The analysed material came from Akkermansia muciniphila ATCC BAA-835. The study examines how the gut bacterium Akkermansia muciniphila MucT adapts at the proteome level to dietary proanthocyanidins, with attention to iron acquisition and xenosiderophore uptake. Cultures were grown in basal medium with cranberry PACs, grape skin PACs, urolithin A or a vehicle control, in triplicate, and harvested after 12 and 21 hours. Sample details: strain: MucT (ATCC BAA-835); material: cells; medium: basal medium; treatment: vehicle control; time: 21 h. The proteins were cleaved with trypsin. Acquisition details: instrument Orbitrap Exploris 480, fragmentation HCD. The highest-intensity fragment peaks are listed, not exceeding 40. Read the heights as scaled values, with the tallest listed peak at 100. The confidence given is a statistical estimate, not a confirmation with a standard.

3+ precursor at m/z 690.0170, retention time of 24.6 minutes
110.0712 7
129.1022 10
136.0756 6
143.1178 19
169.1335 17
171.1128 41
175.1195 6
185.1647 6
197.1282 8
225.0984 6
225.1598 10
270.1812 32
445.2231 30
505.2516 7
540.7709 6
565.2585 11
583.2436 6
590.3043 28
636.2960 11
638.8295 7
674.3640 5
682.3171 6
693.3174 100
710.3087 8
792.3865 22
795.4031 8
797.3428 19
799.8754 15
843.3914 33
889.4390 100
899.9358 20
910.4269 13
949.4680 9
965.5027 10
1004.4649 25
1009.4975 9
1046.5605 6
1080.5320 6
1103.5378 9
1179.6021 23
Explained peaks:
175.1195,y1
565.2585,y5
636.2960,y6
693.3174,y7
792.3865,y8
889.4390,y9
445.2231,y9²⁺
1004.4649,y10
1103.5378,y11
799.8754,y15²⁺
843.3914,y16²⁺
899.9358,y17²⁺
949.4680,y18²⁺
171.1128,b2
270.1812,b3
965.5027,b9
1179.6021,b11
590.3043,b11²⁺
638.8295,b12²⁺
1046.5605,b10-H2O
143.1178,a2
169.1335,int(PV-CO)
197.1282,int(PV)
225.0984,int(SH)
110.0712,Imm-H
Call: VAVISHDDKVDPVGACVGMR [99%]
Calculated mass: 2067.0241 Da
Precursor error: +2.4 ppm
Share of listed intensity explained: 83%
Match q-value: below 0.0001
From protein: Transcription termination/antitermination protein NusA (nusA, B2UQQ4)
Position in protein: 240-259
Species: Akkermansia muciniphila
Residues the ladder does not order: V1-A2, H6-K9, C16-M19